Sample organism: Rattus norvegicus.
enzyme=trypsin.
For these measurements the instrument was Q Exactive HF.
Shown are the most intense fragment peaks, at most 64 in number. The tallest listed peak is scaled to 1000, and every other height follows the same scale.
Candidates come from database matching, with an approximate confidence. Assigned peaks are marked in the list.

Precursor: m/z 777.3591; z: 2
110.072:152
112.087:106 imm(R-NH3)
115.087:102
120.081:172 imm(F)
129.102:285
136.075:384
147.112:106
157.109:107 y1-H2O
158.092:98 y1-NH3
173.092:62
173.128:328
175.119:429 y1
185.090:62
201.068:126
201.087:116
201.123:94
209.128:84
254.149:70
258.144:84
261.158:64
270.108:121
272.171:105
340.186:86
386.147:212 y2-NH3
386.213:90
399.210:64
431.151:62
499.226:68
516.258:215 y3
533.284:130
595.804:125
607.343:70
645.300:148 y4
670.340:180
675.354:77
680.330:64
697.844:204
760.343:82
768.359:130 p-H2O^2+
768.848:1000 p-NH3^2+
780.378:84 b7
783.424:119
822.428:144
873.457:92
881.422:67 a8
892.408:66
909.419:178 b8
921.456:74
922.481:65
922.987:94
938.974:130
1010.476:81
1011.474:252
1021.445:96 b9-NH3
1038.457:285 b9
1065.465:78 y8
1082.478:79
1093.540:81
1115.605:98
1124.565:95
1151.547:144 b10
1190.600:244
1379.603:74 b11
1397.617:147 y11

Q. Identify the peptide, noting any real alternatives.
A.
* RGFQGSFEELC(+125.05)R | firm, 99%

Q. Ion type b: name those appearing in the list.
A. b7, b8, b9, b10 and b11.